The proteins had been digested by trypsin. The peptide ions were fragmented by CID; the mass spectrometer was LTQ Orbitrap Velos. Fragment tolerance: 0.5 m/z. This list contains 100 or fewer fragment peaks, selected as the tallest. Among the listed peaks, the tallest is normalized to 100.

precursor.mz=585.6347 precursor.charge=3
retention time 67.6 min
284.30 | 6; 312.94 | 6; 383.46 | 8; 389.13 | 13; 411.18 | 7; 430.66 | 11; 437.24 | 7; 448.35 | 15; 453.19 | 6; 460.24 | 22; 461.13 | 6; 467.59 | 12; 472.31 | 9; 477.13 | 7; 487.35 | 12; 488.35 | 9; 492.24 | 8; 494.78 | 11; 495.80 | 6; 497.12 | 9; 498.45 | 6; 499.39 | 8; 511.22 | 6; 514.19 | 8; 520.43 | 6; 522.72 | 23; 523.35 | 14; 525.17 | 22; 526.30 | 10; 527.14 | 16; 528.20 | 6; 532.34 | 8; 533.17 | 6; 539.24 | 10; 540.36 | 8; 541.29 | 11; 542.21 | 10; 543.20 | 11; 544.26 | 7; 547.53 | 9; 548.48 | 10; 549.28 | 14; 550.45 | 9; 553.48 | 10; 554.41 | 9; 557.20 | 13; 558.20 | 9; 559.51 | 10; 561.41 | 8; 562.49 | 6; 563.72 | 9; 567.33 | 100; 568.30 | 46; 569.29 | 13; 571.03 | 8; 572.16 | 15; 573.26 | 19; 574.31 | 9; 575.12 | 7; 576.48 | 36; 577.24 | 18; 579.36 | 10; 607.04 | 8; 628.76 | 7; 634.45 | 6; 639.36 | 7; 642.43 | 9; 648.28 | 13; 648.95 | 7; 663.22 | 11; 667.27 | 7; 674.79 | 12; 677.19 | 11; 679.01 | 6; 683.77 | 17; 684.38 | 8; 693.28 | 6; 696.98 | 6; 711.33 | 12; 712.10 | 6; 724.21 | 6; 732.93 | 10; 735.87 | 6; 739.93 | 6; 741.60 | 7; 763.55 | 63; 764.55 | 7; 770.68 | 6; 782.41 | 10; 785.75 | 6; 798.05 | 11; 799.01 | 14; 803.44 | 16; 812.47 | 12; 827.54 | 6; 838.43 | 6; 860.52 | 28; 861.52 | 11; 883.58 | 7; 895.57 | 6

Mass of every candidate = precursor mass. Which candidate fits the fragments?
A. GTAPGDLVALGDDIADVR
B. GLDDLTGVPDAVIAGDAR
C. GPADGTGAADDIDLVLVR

Option A. Series b and y, matched ions: 16 for A, 4 for B and 4 for C.

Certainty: 99%
Peak labels: 763.55 -> y15++; 860.52 -> y8; 522.72 -> y10++; 460.24 -> y4; 573.26 -> y5; 803.44 -> y7; 448.35 -> b10++; 799.01 -> y16++; 389.13 -> y3; 648.28 -> b14++; 487.35 -> y9++; 711.33 -> b8; 861.52 -> y8 isotope; 782.41 -> b9; 574.31 -> y5 isotope; 461.13 -> y4 isotope; 895.57 -> b10